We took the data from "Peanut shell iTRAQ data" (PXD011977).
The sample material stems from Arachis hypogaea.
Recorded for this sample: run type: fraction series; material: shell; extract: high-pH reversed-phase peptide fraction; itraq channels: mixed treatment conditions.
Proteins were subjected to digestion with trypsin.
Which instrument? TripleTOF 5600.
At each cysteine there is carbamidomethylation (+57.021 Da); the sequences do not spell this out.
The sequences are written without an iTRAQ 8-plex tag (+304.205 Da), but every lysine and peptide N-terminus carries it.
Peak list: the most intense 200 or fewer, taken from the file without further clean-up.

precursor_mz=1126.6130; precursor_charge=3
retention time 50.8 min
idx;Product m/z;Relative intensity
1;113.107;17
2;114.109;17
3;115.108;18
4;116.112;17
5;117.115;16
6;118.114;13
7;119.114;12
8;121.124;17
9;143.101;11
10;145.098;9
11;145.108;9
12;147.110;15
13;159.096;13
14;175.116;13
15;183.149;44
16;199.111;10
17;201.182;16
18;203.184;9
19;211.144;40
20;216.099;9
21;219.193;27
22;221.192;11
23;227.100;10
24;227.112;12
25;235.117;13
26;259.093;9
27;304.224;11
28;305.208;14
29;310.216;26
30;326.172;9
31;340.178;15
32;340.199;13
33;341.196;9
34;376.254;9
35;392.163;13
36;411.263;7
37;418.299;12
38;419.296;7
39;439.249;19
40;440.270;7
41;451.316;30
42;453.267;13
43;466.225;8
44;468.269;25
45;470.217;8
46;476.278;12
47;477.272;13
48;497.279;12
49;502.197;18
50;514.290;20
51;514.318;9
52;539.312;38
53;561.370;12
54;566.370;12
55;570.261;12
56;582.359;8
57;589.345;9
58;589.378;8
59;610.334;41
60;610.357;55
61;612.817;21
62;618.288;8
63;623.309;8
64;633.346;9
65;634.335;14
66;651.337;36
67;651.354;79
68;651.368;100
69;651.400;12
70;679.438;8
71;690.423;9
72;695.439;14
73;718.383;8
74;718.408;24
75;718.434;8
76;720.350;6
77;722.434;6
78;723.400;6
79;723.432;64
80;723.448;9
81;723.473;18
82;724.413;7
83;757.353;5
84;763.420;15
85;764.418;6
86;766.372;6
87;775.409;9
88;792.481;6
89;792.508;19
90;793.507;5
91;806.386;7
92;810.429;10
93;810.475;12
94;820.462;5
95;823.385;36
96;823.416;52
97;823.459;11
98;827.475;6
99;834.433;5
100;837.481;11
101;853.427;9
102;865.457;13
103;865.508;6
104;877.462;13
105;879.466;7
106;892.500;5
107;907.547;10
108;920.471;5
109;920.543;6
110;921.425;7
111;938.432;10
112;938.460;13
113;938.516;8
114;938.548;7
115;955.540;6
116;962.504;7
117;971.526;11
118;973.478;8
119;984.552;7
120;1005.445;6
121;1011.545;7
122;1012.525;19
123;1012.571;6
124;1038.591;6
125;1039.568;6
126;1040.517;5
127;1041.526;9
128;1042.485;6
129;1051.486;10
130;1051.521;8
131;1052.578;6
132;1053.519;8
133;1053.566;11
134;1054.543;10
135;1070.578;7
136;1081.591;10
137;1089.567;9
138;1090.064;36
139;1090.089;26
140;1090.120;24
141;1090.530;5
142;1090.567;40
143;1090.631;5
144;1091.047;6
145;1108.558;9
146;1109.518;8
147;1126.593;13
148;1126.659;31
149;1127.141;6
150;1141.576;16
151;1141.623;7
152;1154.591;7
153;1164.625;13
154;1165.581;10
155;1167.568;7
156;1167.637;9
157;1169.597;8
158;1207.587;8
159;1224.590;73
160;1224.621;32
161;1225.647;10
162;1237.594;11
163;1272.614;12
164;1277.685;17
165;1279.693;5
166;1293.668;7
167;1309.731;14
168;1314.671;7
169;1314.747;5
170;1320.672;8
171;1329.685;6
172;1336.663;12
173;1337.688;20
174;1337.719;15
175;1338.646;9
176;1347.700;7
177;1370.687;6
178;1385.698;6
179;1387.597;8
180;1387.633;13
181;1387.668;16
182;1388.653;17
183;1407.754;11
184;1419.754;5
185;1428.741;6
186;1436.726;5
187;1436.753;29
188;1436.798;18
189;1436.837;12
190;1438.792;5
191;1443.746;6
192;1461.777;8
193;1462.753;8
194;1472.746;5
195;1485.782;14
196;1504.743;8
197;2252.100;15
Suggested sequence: YAAISQDNGLVPIVEPEILLDGDHPIER (99%)
Modifications: only the fixed ones | Molecular formula: C144[13C]7H241N38[15N]O48 | Monoisotopic mass: 3376.7821 Da | Intensity explained: 29% | Bond coverage: 18 of 27 | Stretches of unproven order: N8-G9, P12-E17, P25-E27
Fragment ions: 175.116 is y1 | 514.290 is y4 | 651.354 is y5 | 766.372 is y6 | 823.416 is y7 | 938.432 is y8 | 1051.521 is y9 | 1277.685 is y11 | 971.526 is y17++ | 468.269 is b1 | 539.312 is b2 | 610.357 is b3 | 723.432 is b4 | 810.475 is b5 | 938.516 is b6 | 1053.566 is b7 | 1224.621 is b9 | 1337.688 is b10 | 1436.753 is b11 | 497.279 is y4-NH3 | 633.346 is y5-H2O | 634.335 is y5-NH3 | 806.386 is y7-NH3 | 1485.782 is y13-H2O | 962.504 is y17-H2O++ | 1012.525 is y18-NH3++ | 1154.591 is y21-NH3++ | 1207.587 is b9-NH3 | 1320.672 is b10-NH3 | 1419.754 is b11-NH3 | 1472.746 is b25-NH3++ | 582.359 is a3 | 695.439 is a4 | 1126.593 is precursor+++ | 326.172 is int. VEP | 453.267 is int. PEIL | 113.107 is reporter ion | 114.109 is reporter ion | 115.108 is reporter ion | 116.112 is reporter ion | 117.115 is reporter ion | 118.114 is reporter ion | 119.114 is reporter ion